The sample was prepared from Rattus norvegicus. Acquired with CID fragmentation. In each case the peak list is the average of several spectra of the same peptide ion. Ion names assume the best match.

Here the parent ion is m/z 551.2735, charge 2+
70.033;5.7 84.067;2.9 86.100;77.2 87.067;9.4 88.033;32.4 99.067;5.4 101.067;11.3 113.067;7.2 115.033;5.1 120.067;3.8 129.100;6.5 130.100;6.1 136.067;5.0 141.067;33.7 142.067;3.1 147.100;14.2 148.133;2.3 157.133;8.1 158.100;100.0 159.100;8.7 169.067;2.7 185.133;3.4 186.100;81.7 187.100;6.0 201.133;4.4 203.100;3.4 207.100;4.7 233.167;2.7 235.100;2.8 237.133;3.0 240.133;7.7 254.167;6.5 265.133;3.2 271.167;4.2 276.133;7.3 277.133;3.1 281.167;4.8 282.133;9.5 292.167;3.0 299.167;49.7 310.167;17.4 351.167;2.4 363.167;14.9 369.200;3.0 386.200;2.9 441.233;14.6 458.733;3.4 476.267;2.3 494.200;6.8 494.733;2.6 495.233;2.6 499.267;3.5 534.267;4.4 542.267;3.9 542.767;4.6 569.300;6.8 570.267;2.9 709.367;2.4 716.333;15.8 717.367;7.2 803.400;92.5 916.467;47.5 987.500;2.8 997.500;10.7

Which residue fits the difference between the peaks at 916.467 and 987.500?
The match is alanine (A): gap 71.033, residue mass 71.037.

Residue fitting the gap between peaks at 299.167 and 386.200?
The spacing comes out at 87.033. That corresponds to serine (S), residue mass 87.032.

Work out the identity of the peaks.
129.100: y1-H2O, 169.067: b2-NH3, 271.167: a3, 281.167: b3-H2O, 292.167: y2-H2O, 299.167: b3, 310.167: y2, 363.167: int. SFQ, 386.200: b4, 441.233: y3, 458.733: y7++, 494.200: int. SFQM, 542.267: parent-H2O++, 542.767: parent-NH3++, 716.333: y5, 803.400: y6, 916.467: y7, 987.500: y8

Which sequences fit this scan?
NAISFQMYK
Est. probability: 99%
Competing matches: n/a

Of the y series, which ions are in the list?
y2, y3, y5, y6, y7 and y8.

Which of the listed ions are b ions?
b3 and b4.